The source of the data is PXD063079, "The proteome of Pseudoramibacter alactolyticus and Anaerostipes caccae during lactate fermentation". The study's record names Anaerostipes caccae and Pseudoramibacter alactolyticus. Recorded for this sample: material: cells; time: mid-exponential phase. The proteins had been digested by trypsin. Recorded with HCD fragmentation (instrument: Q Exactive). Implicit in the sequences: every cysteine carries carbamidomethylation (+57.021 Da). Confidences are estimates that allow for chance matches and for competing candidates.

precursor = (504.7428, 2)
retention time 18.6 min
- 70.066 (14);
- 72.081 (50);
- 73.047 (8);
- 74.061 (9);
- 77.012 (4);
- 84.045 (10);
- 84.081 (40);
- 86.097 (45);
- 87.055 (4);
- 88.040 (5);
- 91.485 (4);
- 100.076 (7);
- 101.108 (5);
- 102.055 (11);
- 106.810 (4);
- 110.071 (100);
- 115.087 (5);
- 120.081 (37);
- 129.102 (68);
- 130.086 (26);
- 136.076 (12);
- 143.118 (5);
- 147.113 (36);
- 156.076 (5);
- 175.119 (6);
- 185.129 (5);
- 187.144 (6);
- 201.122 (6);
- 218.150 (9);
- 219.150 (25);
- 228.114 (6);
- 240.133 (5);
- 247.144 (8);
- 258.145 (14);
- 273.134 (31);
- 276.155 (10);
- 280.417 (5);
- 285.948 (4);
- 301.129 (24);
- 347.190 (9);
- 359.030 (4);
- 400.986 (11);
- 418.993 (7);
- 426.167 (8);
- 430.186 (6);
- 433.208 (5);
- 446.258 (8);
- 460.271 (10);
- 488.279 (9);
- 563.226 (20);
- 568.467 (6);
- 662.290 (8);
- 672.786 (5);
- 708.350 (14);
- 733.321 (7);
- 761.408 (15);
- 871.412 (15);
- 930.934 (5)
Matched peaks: 147.113 y1; 276.155 y2; 347.190 y3; 446.258 y4; 708.350 y6; 871.412 y7; 301.129 b2; 563.226 b4; 662.290 b5; 733.321 b6; 129.102 y1-H2O; 130.086 y1-NH3; 258.145 y2-H2O; 430.186 b3-H2O; 273.134 a2; 426.167 int(YFD); 433.208 int(FDVA); 72.081 Imm-V; 84.045 Imm-E-H2O; 84.081 Imm-K-NH3; 88.040 Imm-D; 101.108 Imm-K; 102.055 Imm-E; 110.071 Imm-H; 120.081 Imm-F; 136.076 Imm-Y
Call: HYFDVAEK
Confidence in the match: almost certain
Lower-ranked matches: none in contention
Modifications: none; Chemical formula: C47H65N11O14; Monoisotopic mass: 1007.4712 Da; Precursor mass error: -0.2 ppm; Matched intensity: 68%; Bond coverage: 6 of 7; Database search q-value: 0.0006; Protein match: Small ribosomal subunit protein uS4 (rpsD, E6MHJ8); Protein positions: 77-84; Measured neutral mass: 1007.471 Da